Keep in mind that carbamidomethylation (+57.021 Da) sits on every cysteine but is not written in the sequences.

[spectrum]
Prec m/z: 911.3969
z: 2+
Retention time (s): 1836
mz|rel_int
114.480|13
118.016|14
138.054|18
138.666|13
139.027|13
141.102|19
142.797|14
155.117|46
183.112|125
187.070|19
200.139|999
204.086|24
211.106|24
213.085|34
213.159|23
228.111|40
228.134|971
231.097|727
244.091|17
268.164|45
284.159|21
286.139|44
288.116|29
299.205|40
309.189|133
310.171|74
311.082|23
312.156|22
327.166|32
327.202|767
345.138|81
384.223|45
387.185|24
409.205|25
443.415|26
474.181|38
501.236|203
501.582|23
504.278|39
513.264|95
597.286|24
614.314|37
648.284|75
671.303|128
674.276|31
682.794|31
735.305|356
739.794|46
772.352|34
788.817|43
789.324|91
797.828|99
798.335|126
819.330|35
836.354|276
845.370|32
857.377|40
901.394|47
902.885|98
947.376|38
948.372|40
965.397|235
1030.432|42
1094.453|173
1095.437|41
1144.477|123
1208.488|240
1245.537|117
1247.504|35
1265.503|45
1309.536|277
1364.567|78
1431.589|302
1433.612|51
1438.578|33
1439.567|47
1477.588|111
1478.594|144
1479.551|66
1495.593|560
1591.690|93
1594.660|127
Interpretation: NLVGETNEETSM[+15.9949]RNPD
How sure: near certain
Modified residues: oxidation on M12
Error: -3.0 ppm
Explained intensity: 87%
Cleavages seen: 13 of 15
Protein: ATP-dependent RNA helicase DHX8 (DHX8, Q14562)
Location: 353-368
Taxon: Homo sapiens
Measured neutral mass: 1820.779 Da
Order taken from the database: N1-L2, P15-D16
Fragment annotation: 187.070 -> int GE, 200.139 -> a2, 211.106 -> b2-NH3, 213.085 -> y2-H2O, 213.159 -> int LV, 228.134 -> b2, 231.097 -> y2, 244.091 -> int NE, 286.139 -> int VGE, 288.116 -> int GET, 299.205 -> a3, 309.189 -> b3-H2O, 310.171 -> b3-NH3, 327.202 -> b3, 345.138 -> y3, 384.223 -> b4, 387.185 -> int VGET, 474.181 -> int ETNE, 501.236 -> y4, 513.264 -> b5, 597.286 -> b6-NH3, 614.314 -> b6, 648.284 -> y5, 735.305 -> y6, 739.794 -> y13-NH3(2+), 772.352 -> y7-CH4SO, 788.817 -> y14-H2O(2+), 789.324 -> y14-NH3(2+), 797.828 -> y14(2+), 798.335 -> y14(2+) iso1, 819.330 -> y7-NH3, 836.354 -> y7, 845.370 -> y15-H2O(2+), 901.394 -> y8-CH4SO, 902.885 -> precursor-NH3(2+), 947.376 -> y8-H2O, 948.372 -> y8-NH3, 965.397 -> y8, 1094.453 -> y9, 1144.477 -> y10-CH4SO, 1208.488 -> y10, 1245.537 -> y11-CH4SO, 1309.536 -> y11, 1431.589 -> y13-CH4SO, 1438.578 -> y12, 1477.588 -> y13-H2O, 1478.594 -> y13-H2O iso1, 1495.593 -> y13, 1591.690 -> b14, 1594.660 -> y14

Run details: The sample comes from Homo sapiens. MS/MS fragmentation: HCD.